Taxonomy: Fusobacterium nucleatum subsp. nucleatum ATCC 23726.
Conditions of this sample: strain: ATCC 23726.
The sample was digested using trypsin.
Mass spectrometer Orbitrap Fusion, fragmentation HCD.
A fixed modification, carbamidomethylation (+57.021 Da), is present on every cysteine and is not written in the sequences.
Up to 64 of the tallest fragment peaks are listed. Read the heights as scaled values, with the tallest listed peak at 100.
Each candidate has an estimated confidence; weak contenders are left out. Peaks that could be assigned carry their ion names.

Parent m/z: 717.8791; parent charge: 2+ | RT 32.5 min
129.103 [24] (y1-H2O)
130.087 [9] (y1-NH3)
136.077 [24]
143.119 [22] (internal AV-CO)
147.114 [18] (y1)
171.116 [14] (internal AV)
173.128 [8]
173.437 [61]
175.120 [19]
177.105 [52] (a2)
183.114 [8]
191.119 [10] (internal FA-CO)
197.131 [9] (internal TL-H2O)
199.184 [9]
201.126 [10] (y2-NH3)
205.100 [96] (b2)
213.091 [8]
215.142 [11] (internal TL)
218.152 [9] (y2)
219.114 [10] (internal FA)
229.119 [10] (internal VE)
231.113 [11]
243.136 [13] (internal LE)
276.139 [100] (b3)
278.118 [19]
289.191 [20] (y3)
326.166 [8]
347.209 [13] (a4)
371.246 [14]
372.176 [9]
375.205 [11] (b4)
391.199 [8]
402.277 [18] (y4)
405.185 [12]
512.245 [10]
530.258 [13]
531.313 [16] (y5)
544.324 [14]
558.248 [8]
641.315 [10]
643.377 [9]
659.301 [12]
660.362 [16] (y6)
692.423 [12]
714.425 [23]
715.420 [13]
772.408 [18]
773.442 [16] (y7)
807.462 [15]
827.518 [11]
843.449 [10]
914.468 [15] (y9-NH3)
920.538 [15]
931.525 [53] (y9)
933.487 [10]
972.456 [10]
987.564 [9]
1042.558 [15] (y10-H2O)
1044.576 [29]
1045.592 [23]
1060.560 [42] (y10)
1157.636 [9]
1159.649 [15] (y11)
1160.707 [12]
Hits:
1) GFAVEGTLEEIAAK, probability 99%
Modifications: none | Formula: C64H103N15O22 | Precursor error: +2.4 ppm | Matched intensity: 57% | Precursor neutral mass: 1433.744 Da | Residues whose order the peaks leave open: G1-F2, G6-T7